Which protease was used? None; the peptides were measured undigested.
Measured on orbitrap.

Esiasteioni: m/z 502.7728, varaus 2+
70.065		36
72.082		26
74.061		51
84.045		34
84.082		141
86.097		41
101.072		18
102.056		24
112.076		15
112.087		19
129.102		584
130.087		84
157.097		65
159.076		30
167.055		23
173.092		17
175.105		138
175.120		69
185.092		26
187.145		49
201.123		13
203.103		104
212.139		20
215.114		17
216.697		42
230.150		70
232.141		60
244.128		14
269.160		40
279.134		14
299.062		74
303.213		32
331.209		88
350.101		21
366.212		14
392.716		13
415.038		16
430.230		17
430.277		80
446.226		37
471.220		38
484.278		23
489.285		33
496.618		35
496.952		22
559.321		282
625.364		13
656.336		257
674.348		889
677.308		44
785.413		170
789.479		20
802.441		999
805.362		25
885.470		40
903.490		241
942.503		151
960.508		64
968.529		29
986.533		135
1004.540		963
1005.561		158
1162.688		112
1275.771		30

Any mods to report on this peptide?
No, there is none to report.

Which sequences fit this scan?
* GVSTTDLVGR, 0.98

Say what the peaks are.
1004.540 [p], 129.102 [a2], 559.321 [y5], 331.209 [y3], 175.120 [y1], 157.097 [b2], 232.141 [y2], 74.061 [Imm-T], 86.097 [Imm-L/I], 446.226 [b5], 72.082 [Imm-V], 112.087 [Imm-R-NH3], 215.114 [y2-NH3], 244.128 [b3]

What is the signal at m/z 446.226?
At m/z 446.226: b5, corresponding to the first 5 residues (GVSTT), charge 1+.

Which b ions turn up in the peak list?
b2, b3 and b5.